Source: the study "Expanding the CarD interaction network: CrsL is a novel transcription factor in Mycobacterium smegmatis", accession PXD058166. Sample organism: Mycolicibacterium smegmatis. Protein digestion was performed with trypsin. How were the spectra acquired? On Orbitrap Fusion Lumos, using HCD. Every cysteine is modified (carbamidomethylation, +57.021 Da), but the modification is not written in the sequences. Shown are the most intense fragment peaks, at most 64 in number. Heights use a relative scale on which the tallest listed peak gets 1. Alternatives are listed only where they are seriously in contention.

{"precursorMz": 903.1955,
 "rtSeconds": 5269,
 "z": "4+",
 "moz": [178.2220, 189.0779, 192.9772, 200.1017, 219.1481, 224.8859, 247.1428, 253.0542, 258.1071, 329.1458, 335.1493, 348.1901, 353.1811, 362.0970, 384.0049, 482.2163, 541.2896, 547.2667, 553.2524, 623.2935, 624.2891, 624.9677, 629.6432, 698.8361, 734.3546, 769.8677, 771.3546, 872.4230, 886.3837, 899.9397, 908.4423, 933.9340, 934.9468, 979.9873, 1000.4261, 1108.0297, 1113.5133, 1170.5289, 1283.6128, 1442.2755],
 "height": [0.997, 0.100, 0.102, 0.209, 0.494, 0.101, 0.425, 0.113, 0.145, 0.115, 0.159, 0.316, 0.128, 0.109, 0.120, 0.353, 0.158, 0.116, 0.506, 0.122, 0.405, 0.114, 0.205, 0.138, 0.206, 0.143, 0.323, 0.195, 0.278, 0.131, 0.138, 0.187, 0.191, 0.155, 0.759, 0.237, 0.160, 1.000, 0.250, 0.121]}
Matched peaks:
m/z 335.1493: y2
m/z 482.2163: y3
m/z 553.2524: y4
m/z 624.2891: y5
m/z 771.3546: y6
m/z 886.3837: y7
m/z 1000.4261: y8
m/z 1113.5133: y9
m/z 1170.5289: y10
m/z 1283.6128: y11
m/z 247.1428: b2
m/z 348.1901: b3
m/z 872.4230: b15++
m/z 541.2896: b9-NH3++
m/z 934.9468: b17-NH3++
m/z 219.1481: a2
m/z 200.1017: AQ internal
m/z 258.1071: QE internal
m/z 329.1458: AQE internal
Candidates, best first:
  FVTPWTRPLDVDAMNAAAQELLGLNDFAAFCR (90%)
PTMs: only the fixed ones; Elemental formula: C162H245N43O47S2; Calculated monoisotopic mass: 3608.7544 Da; Explained intensity: 63%; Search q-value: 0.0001; From protein: tRNA pseudouridine synthase A (truA, I7FGI9); Protein positions: 162-193; Organism: Mycolicibacterium smegmatis; Precursor neutral mass: 3608.753 Da; Order not fixed by the main ion series: F1-V2, P4-N15, A16-L21, C31-R32